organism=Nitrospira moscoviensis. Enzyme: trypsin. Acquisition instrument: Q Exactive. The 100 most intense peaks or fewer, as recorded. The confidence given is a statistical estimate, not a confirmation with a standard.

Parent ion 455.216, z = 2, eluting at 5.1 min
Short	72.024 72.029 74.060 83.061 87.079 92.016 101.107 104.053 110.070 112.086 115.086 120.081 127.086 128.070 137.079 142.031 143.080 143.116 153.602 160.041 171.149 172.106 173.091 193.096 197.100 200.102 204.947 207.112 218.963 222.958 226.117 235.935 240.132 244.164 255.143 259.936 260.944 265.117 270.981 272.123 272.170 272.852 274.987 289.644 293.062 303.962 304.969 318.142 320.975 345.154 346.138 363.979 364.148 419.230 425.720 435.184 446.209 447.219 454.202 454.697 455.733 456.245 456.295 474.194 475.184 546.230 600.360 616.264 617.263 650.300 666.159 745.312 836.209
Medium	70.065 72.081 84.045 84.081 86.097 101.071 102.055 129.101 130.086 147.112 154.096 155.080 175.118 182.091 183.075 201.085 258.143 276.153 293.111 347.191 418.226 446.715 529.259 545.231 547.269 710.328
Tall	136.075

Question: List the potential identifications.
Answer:
  QAYEAAEK (prob. 0.99)

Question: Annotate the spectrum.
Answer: immonium E-H2O (84.045) | immonium K-NH3 (84.081) | a1 (101.071) | immonium K (101.107) | immonium E (102.055) | AA-CO internal (115.086) | y1-H2O (129.101) | y1-NH3 (130.086) | immonium Y (136.075) | immonium Y 13C (137.079) | AA internal (143.080) | y1 (147.112) | a2 (172.106) | EA-CO internal (173.091) | b2-H2O (182.091) | b2-NH3 (183.075) | b2 (200.102) | EA internal (201.085) | y2-H2O (258.143) | YE-CO internal (265.117) | EAA internal (272.123) | y2 (276.153) | YE internal (293.111) | b3-H2O (345.154) | b3-NH3 (346.138) | y3 (347.191) | AYE internal (364.148) | y4 (418.226) | y4 13C (419.230) | AYEA internal (435.184) | parent-H2O^2 (446.209) | b4-H2O (474.194) | b4-NH3 (475.184) | y5-H2O (529.259) | b5-H2O (545.231) | b5-H2O 13C (546.230) | y5 (547.269) | b6-H2O (616.264) | b6-H2O 13C (617.263) | y6 (710.328) | b7-H2O (745.312)

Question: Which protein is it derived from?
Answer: Putative dihem cytochrome c (NITMOv2_0741, A0A0K2G990), residues 165 to 172.